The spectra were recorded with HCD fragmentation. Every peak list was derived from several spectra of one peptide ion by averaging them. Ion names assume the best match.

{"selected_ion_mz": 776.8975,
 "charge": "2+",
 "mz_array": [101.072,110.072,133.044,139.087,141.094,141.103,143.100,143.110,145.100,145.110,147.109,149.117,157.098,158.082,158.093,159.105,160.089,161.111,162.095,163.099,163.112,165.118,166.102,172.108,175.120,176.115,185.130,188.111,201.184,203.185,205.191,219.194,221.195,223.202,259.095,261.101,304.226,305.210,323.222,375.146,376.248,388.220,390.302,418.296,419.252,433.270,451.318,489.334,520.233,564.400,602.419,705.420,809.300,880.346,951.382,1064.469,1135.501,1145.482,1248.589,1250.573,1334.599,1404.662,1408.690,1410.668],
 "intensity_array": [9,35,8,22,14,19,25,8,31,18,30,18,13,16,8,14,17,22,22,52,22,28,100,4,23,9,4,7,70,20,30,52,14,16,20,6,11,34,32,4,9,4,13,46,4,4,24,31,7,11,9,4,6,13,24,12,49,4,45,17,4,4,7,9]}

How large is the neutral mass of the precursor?
Using (m/z − 1.00728) × 2, the mass is 1551.780 Da.

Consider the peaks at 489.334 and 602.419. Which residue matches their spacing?
Taking the difference yields 113.085, in agreement with leucine or isoleucine (L/I), residue mass 113.084.

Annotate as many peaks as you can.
{"y1": 175.120, "y4": 520.233, "y6": 809.300, "y7": 880.346, "y8": 951.382, "y9": 1064.469, "y10": 1135.501, "b1": 418.296, "b2": 489.334, "b3": 602.419, "y1-NH3": 158.093, "y3-NH3": 375.146, "a1": 390.302, "imm(Q)": 101.072, "imm(C(cam))": 133.044, "cleaved tag": 305.210}

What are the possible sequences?
[+304.2054]-IAIAAC[+57.0215]EQC[+57.0215]GR
Certainty: near certain, 99%
Next best: none in contention

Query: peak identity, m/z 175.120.
mz=175.120; ion=y1; description=the last residue (R), charge 1+

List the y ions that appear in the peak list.
y1, y4, y6, y7, y8, y9 and y10.